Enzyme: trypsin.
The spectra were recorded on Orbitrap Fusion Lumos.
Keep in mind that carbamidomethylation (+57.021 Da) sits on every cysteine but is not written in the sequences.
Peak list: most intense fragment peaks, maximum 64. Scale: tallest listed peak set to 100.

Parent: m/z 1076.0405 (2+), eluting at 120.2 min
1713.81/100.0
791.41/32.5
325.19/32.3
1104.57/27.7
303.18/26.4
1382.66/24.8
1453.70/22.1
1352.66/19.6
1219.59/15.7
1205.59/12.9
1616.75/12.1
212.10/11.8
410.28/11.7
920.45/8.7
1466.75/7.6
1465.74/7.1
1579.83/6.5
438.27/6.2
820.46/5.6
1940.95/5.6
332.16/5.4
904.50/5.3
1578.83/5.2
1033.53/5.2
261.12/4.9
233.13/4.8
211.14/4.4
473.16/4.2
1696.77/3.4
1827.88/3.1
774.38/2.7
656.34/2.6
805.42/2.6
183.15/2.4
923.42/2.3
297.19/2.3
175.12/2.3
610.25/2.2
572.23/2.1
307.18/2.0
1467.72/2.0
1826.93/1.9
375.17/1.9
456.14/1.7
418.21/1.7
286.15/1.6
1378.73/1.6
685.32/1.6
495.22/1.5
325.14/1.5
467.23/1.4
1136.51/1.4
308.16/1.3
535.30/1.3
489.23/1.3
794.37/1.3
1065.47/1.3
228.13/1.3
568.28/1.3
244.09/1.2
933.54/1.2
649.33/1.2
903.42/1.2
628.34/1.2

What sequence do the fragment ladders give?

Precursor at m/z 1076.0405 and 2+, hence neutral mass 2150.066 Da.

Starting from water plus a proton (19.018), the y series reads from the C-terminus:
y1 175.12: +156.10 = R
y2 303.18: +128.06 = Q
y3 418.21: +115.03 = D
y(n) 791.41: +373.20 = a gap (residues unknown)
y(n) 920.45: +129.04 = E
y(n) 1033.53: +113.08 = L/I
y(n) 1104.57: +71.04 = A
y(n) 1219.59: +115.02 = D
y(n) 1382.66: +163.07 = Y
y(n) 1453.70: +71.04 = A
y(n) 1616.75: +163.05 = Y
y(n) 1713.81: +97.06 = P
y(n) 1940.95: +227.14 = possibly A + R, or L/I + N, or Q + V
What remains between the final y ion and the whole peptide (MH+)? 210.12 = possibly L/I + P

b ladder from the N-terminus, baseline proton = 1.007:
b2 211.14: +210.13 = possibly L/I + P
b3 325.19: +114.05 = N
b4 438.27: +113.08 = L/I

What the steps support is {210.13}NLPYAYDALE{373.20}DQR; they leave the rest open. Leu and Ile weigh the same, so both are written L.

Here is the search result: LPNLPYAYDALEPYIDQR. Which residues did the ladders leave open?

LP weighs 210.137, for the gap of 210.13.
PYI weighs 373.200, for the gap of 373.20.
Whole peptide: calculated 2150.068 Da, measured 2150.066.

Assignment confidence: very strong, 99%
Peak labels:
* 175.12 = y1+
* 183.15 = a2+
* 211.14 = b2+
* 212.10 = int(PN)
* 228.13 = int(NL)
* 233.13 = int(PY-CO)
* 244.09 = int(DQ)
* 261.12 = int(PY)
* 286.15 = y2-NH3+
* 297.19 = a3+
* 303.18 = y2+
* 307.18 = b3-H2O+
* 308.16 = b3-NH3+
* 325.19 = b3+
* 332.16 = int(PYA)
* 410.28 = a4+
* 418.21 = y3+
* 438.27 = b4+
* 489.23 = int(PYID)
* 495.22 = int(PYAY)
* 610.25 = int(PYAYD)
* 656.34 = int(PNLPYA)
* 774.38 = y6-NH3+
* 791.41 = y6+
* 903.42 = y7-NH3+
* 920.45 = y7+
* 1033.53 = y8+
* 1104.57 = y9+
* 1219.59 = y10+
* 1382.66 = y11+
* 1453.70 = y12+
* 1616.75 = y13+
* 1696.77 = y14-NH3+
* 1713.81 = y14+
* 1940.95 = y16+